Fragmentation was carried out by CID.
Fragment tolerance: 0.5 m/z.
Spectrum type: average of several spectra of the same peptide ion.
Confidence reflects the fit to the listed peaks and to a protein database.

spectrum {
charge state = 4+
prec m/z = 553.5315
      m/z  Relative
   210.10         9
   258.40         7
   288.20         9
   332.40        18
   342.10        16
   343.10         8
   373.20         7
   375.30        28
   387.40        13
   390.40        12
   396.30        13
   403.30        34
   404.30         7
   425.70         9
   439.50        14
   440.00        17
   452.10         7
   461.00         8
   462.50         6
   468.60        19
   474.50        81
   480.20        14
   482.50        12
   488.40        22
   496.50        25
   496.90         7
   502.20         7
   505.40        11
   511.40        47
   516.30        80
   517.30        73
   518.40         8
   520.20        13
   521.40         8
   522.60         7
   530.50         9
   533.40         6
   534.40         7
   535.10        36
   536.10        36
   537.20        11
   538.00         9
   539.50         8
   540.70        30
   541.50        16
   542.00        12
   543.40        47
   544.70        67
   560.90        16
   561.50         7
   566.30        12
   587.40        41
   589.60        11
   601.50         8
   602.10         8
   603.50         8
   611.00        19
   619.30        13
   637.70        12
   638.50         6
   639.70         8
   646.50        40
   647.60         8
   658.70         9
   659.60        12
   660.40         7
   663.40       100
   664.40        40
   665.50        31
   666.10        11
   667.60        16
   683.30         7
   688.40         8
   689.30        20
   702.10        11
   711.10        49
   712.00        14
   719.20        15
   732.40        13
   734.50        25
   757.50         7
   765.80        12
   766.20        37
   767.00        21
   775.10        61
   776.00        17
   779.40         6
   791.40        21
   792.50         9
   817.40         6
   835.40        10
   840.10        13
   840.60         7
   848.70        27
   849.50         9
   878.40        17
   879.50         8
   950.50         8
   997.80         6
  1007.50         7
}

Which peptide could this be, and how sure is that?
{"LGEHNINVLEGDEQFINAAK": "near certain"}

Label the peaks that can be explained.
{"403.30": "y4", "404.30": "y4 M+1", "516.30": "y5", "646.50": "b12++", "663.40": "y6", "711.10": "b13++", "775.10": "b14++", "791.40": "y7", "792.50": "y7 M+1", "848.70": "b15++"}

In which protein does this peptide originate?
Serine protease 1 (Prss1, P00762), residues 73 to 92.